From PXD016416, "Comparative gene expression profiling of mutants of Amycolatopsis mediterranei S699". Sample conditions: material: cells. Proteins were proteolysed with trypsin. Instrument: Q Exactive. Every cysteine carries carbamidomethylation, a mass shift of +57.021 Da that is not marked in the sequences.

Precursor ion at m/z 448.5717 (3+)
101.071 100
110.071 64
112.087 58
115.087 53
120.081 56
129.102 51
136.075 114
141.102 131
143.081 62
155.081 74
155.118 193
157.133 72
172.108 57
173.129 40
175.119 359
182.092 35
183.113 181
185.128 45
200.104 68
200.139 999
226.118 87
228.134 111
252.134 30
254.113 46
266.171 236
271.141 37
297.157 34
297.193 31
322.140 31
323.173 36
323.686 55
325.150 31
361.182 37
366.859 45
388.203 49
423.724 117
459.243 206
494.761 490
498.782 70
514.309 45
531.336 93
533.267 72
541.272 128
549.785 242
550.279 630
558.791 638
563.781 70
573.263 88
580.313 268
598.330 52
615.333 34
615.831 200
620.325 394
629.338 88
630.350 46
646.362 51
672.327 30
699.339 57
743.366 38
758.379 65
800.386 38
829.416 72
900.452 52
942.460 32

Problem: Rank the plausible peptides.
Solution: NIQAAAEDSLRR
Conf.: high

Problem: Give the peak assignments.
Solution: 200.139 = a2, 558.791 = y10 2+, 550.279 = y10-NH3 2+, 494.761 = y9 2+, 175.119 = y1, 549.785 = y10-H2O 2+, 266.171 = y4 2+, 459.243 = y8 2+, 423.724 = y7 2+, 228.134 = b2, 101.071 = immonium Q, 531.336 = y4, 629.338 = y5-NH3, 829.416 = y7-NH3, 200.104 = QA internal, 758.379 = y6-NH3, 143.081 = AA internal, 112.087 = immonium R-NH3, 172.108 = QA-CO internal, 323.686 = y5 2+, 115.087 = AA-CO internal, 900.452 = y8-NH3, 646.362 = y5, 388.203 = y6 2+, 514.309 = y4-NH3, 271.141 = QAA internal, 615.333 = y11 2+

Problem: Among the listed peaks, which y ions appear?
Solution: y1, y4, y5, y6, y7, y8, y9, y10 and y11.

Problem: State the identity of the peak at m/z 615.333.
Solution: Peak m/z 615.333 -> y11 2+: the last 11 residues (IQAAAEDSLRR), charge 2+.